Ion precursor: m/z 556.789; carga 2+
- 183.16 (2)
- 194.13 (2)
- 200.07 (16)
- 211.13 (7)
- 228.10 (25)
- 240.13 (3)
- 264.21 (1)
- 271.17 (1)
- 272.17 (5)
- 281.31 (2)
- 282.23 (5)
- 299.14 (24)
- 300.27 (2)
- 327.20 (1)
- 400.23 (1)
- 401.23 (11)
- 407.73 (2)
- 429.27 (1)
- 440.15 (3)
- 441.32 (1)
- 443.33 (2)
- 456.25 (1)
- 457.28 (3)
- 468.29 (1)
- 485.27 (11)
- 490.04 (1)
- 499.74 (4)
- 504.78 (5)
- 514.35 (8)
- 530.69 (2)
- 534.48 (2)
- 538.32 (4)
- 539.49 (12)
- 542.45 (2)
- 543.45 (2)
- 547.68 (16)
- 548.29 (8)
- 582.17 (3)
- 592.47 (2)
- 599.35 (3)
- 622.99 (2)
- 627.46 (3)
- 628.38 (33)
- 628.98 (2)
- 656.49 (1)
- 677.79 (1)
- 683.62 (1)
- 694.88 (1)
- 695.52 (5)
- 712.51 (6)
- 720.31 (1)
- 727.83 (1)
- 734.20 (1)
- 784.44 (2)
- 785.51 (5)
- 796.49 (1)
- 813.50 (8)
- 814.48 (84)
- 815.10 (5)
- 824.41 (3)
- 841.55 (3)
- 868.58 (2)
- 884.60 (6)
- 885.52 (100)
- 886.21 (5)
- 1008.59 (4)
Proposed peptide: NLAWNIESR[Label:13C(6)15N(4)] [99%]
Mods: a heavy SILAC label on R9; Share of listed intensity explained: 77%; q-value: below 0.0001; Neutral mass: 1111.563 Da; Stretches of unproven order: S8-R9
Annotation:
m/z 272.17: y2
m/z 401.23: y3
m/z 514.35: y4
m/z 628.38: y5
m/z 814.48: y6
m/z 885.52: y7
m/z 443.33: y7^2
m/z 499.74: y8^2
m/z 228.10: b2
m/z 299.14: b3
m/z 485.27: b4
m/z 599.35: b5
m/z 712.51: b6
m/z 841.55: b7
m/z 211.13: b2-NH3
m/z 282.23: b3-NH3
m/z 695.52: b6-NH3
m/z 824.41: b7-NH3
m/z 200.07: a2
m/z 457.28: a4
m/z 813.50: a7
m/z 547.68: precursor-H2O^2

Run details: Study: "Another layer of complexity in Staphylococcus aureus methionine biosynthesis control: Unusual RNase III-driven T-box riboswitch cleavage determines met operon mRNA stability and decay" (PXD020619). Sample source (organism): Staphylococcus aureus subsp. aureus str. Newman. Proteolysis: trypsin. Spectra were acquired by CID fragmentation. The fragment scans are low resolution (about ±0.5 m/z).